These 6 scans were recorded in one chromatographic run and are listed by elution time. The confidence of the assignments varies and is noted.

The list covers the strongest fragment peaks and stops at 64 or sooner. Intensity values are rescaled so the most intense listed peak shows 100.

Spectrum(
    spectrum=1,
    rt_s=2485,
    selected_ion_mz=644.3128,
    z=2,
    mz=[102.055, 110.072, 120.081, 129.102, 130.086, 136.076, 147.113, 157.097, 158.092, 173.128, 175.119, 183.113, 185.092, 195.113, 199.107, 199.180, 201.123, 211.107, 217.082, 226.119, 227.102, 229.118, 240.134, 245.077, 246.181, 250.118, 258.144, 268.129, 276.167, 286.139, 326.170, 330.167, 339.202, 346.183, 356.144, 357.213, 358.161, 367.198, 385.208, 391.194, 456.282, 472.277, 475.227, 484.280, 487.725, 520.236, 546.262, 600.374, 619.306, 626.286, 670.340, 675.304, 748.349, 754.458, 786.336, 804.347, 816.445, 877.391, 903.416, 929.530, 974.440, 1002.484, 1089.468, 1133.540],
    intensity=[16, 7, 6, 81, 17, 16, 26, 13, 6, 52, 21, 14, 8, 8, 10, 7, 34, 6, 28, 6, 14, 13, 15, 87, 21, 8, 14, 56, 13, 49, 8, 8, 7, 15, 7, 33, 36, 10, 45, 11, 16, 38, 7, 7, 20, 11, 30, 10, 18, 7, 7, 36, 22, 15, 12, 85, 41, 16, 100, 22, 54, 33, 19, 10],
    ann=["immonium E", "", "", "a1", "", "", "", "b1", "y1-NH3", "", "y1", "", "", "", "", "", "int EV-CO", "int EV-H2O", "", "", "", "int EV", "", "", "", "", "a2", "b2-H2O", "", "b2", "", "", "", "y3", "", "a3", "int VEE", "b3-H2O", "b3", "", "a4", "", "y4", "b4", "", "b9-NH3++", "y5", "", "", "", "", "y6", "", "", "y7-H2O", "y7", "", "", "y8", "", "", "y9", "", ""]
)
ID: [Formyl]-KEVVEEAENGR
Confidence: medium, 65%
Alternative assignments: K[Formyl]EVVEEAENGR [very low, 15%]; something unlisted [very low, 20%]
The doubt is over which residue is modified.
Neutral mass: 1286.611 Da

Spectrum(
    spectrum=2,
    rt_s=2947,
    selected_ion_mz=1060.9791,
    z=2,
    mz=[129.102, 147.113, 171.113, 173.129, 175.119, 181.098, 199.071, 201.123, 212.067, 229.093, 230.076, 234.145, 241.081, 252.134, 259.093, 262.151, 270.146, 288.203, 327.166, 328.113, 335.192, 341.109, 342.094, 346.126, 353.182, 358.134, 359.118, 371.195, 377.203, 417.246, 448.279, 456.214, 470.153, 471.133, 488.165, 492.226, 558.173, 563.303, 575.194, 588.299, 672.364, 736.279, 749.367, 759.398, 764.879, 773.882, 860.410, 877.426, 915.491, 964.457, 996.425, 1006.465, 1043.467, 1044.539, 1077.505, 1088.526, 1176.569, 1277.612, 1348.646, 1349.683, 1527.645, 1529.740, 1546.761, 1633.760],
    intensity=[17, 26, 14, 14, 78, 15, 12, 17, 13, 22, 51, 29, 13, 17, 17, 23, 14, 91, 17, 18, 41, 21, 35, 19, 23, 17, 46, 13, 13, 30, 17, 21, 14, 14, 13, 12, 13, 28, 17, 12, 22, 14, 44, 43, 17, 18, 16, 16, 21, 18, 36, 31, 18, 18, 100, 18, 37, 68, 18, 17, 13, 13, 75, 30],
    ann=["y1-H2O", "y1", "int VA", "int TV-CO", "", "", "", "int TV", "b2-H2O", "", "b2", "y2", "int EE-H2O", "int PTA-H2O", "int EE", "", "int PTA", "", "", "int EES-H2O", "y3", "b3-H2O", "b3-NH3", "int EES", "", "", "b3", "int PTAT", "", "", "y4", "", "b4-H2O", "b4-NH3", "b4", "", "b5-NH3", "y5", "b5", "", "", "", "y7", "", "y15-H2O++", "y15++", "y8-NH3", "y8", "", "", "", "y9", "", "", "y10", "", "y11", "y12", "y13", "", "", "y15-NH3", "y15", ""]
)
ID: NN[Deamidated]EESPTATVAEQGEDITSK
Confidence: fairly high, 85%
Alternative assignments: N[Deamidated]NEESPTATVAEQGEDITSK [very low, 10%]
The doubt is over which residue is modified.
PTMs: deamidation on N2 | Precursor mass error: +2.0 ppm | Intensity explained: 61% | Neutral mass: 2119.944 Da

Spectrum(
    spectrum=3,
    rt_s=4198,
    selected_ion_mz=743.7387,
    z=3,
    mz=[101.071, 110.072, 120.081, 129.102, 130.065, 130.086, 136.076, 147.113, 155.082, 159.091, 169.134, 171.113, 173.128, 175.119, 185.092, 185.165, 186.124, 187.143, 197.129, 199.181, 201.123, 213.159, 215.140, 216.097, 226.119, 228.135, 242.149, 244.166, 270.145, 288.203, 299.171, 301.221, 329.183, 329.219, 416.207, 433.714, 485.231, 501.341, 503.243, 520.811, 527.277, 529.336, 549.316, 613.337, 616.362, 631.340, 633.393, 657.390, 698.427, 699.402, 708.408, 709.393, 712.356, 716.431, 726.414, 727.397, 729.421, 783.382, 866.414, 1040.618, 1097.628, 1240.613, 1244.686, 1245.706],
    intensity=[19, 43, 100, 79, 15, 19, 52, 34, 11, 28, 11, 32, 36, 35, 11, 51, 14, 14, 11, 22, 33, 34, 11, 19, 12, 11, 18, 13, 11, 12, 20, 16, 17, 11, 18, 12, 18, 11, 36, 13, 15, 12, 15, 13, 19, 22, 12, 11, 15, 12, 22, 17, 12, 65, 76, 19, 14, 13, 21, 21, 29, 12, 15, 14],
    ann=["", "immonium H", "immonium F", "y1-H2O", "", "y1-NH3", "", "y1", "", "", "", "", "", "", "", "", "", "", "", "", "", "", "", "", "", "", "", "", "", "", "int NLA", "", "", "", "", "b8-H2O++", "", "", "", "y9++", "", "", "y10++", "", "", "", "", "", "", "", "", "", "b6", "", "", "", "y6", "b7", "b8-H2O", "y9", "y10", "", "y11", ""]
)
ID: M[Oxidation]SLHNLATVFGPTLLRPSEK via the M+2 peak
Confidence: fairly high, 90%
PTMs: oxidation on M1 | Intensity explained: 31% | Neutral mass: 2228.194 Da (M+2 peak)

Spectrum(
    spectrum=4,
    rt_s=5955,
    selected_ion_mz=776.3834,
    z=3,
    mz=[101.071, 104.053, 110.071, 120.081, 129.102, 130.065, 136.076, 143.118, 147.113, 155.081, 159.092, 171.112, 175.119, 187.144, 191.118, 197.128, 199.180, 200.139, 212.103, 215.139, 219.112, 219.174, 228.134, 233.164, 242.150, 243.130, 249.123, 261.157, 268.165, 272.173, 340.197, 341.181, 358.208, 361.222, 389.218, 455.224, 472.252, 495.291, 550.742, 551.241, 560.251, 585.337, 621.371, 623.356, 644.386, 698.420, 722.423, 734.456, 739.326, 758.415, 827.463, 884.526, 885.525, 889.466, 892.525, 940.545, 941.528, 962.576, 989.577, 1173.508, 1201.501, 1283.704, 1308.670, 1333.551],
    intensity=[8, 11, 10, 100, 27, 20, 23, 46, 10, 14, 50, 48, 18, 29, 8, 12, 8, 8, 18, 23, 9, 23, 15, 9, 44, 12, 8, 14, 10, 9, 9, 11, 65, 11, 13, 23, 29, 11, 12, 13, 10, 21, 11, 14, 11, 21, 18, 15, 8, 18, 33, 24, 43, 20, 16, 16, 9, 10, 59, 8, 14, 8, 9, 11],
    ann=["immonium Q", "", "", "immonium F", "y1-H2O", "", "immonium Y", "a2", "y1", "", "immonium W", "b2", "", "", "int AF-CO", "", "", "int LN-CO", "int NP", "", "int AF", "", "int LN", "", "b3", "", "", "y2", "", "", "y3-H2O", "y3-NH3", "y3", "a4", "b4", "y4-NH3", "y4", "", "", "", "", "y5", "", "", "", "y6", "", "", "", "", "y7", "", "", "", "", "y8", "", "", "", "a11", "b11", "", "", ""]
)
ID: GLAFIQDPDGYWIEILNPNK, carrying an aluminium ion in place of three protons (+23.958 Da) at an undetermined site
Confidence: fairly high, 90%
Neutral mass: 2326.128 Da

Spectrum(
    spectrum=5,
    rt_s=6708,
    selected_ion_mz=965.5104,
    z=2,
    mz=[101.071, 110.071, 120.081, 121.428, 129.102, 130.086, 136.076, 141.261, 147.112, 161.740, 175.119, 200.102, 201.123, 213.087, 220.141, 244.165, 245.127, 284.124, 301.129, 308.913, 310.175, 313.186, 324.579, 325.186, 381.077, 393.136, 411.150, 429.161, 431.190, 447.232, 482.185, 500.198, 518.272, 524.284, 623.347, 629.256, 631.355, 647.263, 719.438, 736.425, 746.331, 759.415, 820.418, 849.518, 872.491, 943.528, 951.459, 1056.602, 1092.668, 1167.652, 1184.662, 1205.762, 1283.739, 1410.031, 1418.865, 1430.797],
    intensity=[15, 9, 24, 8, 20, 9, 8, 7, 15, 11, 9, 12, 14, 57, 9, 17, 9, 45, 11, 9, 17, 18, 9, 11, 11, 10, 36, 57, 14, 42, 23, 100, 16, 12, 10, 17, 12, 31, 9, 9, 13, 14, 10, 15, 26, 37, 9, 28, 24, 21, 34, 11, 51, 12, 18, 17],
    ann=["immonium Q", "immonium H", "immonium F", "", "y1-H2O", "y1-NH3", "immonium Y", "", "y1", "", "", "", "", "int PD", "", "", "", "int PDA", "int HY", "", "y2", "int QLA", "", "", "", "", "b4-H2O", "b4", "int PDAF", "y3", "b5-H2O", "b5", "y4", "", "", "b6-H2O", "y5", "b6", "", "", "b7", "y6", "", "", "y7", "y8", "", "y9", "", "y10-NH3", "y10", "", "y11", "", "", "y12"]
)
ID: [Formyl]-TSPDAFVQLALQLAHYK
Confidence: fairly high, 85%
Alternative assignments: something unlisted [very low, 15%]
PTMs: formylation on the N-terminus | Precursor mass error: +3.4 ppm | Intensity explained: 75% | Neutral mass: 1929.006 Da

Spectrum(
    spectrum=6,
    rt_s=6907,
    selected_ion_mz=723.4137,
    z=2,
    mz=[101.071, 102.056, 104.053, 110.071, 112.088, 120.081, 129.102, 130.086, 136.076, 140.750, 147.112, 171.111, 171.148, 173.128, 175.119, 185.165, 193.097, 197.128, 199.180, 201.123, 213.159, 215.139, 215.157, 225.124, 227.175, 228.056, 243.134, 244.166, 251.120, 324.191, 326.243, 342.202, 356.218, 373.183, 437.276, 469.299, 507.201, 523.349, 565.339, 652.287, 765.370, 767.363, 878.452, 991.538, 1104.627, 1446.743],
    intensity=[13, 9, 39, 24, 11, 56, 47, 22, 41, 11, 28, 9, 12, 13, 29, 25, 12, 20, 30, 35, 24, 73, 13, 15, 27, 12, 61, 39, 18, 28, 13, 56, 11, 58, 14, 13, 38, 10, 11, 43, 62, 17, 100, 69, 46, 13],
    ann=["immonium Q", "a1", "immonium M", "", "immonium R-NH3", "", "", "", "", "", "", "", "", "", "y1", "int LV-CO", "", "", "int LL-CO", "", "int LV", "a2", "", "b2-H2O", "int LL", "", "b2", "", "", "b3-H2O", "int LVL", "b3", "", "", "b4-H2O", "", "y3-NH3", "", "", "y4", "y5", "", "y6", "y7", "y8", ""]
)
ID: ELVLLLLQW[Dioxidation]MR
Confidence: medium, 65%
Alternative assignments: ELVLLLLQWM[Dioxidation]R [very low, 25%]
The doubt is over which residue is modified.
Neutral mass: 1444.813 Da

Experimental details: The sample is from Homo sapiens. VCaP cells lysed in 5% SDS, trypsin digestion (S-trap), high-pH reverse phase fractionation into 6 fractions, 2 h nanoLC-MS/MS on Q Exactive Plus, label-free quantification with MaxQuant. Sample details: strain: VCaP; material: prostate cancer cell line. The digest was prepared with trypsin. Measured on Q Exactive Plus (HCD).